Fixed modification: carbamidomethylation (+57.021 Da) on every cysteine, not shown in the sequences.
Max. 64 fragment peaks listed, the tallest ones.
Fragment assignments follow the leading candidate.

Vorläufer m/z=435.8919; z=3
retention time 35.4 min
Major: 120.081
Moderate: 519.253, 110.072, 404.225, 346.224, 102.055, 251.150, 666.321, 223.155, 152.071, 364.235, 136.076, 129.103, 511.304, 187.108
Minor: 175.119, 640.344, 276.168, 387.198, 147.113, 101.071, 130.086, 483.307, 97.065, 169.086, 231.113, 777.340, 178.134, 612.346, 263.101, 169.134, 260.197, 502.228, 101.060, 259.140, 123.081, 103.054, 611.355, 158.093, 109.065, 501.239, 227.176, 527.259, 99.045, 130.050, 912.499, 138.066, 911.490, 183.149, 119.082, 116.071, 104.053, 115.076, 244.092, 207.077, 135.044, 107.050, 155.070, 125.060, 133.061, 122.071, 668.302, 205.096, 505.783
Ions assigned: 175.119 [y1]; 276.168 [y2]; 404.225 [y3]; 519.253 [y4]; 666.321 [y5]; 251.150 [b2]; 364.235 [b3]; 511.304 [b4]; 640.344 [b5]; 158.093 [y1-NH3]; 259.140 [y2-NH3]; 387.198 [y3-NH3]; 501.239 [y4-H2O]; 502.228 [y4-NH3]; 346.224 [b3-H2O]; 223.155 [a2]; 483.307 [a4]; 227.176 [internal IL]; 244.092 [internal DQ]; 263.101 [internal FD]; 101.071 [imm(Q)]; 102.055 [imm(E)]; 110.072 [imm(H)]; 120.081 [imm(F)]
Peptide call: HILFEFDQTR
Est. probability: 99%
PTMs: none
Monoisotopic mass: 1304.6513 Da
Explained intensity: 70%
Bonds covered: 8 of 9
Protein: Beta sliding clamp (dnaN, B0MGR3)
Neutral mass: 1304.654 Da
Order not fixed by the main ion series: H1-I2

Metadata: Organisms in this study: Anaerostipes caccae and Pseudoramibacter alactolyticus. Proteomics of the chain-elongating bacteria Pseudoramibacter alactolyticus and Anaerostipes caccae grown on lactate with added acetate. For P. alactolyticus, the effect of leaving out acetate on the soluble proteome was also tested by comparing cultures grown on lactate with and without acetate. Conditions of this sample: material: cells; time: mid-exponential phase. The protease used was trypsin. Fragmentation was carried out by HCD, with Q Exactive as the instrument.